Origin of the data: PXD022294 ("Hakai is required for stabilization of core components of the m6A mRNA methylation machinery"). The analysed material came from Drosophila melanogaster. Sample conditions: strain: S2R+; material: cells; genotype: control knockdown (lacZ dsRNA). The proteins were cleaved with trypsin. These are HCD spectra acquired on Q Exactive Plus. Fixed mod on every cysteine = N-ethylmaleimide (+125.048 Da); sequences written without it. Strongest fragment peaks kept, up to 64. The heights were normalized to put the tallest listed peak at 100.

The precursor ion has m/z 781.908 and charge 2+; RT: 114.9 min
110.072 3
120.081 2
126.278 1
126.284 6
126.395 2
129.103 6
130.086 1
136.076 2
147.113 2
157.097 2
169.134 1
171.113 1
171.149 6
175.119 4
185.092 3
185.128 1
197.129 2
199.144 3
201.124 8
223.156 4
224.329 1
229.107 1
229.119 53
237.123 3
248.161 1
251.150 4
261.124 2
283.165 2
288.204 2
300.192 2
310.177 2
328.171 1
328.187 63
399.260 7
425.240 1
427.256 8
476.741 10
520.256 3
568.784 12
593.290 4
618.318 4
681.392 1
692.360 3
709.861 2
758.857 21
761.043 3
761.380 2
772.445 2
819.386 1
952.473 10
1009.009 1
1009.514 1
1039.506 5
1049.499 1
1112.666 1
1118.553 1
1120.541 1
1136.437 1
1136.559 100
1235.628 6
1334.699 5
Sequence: VEVVPSPYVTESTR (confident)
PTMs: none
Molecular formula: C69H111N17O24
Calculated monoisotopic mass: 1561.7988 Da
Intensity explained: 80%
Cleavages seen: 8 of 13
Protein's organism: Drosophila melanogaster
Residues the ladder does not order: V1-E2, P7-Y8, T10-T13
Assigned peaks: Imm-Y (136.08); internal PS-CO (157.10); internal VP-CO (169.13); internal VV-CO (171.15); y1 (175.12); internal PS (185.09); internal VP (197.13); internal VV (199.14); a2 (201.12); b2 (229.12); internal PY (261.12); a3 (300.19); b3-H2O (310.18); b3 (328.19); a4 (399.26); internal EVVP (425.24); b4 (427.26); y8++ (476.74); y9++ (520.26); y10++ (568.78); y5 (593.29); y11++ (618.32); y6 (692.36); y8 (952.47); y9 (1039.51); y10-H2O (1118.55); y10 (1136.56); y11 (1235.63); y12 (1334.70)